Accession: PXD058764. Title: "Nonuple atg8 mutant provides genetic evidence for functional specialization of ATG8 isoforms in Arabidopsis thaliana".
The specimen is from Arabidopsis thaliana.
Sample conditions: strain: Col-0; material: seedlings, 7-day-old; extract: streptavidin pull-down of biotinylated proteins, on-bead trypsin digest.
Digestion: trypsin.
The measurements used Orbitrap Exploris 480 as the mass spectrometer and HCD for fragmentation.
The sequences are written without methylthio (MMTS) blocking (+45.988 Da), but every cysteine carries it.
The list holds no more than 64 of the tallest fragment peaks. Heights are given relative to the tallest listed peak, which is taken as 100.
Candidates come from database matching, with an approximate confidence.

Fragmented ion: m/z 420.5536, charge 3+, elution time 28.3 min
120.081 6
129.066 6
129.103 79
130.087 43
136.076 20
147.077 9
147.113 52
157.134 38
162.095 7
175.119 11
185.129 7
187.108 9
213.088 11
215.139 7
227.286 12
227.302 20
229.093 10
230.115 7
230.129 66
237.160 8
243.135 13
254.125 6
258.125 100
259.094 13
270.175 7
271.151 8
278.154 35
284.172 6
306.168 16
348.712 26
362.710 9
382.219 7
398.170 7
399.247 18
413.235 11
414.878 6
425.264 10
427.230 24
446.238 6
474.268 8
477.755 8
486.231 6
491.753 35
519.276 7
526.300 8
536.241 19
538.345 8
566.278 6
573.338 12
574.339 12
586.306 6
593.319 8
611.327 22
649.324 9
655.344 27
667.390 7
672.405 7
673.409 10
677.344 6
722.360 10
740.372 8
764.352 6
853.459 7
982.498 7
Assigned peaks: y(1) +K 147.113, y(2) +M 278.154, y(4) +EE 536.241, y(5) +L 649.324, y(6) +D 764.352, b(2) +NR 271.151, b(3) +K 399.247, b(5) +PD 611.327, b(5)++ 306.168, b(6)++ +L 362.710, b(7) +E 853.459, b(7)++ 427.230, b(8) +E 982.498, b(8)++ 491.753, y(1)-H2O 129.103, y(1)-NH3 130.087, b(2)-NH3 254.125, b(3)-NH3 382.219, b(5)-H2O 593.319, p-NH3+++ 414.878
Plausible peptides: {"NRKPDLEEMK": 0.99}
Modified residues: none
Monoisotopic mass: 1258.6340 Da
Precursor error: +4.0 ppm
Share of listed intensity explained: 41%
Bonds covered: 8 of 9
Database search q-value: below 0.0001
Precursor neutral mass: 1258.639 Da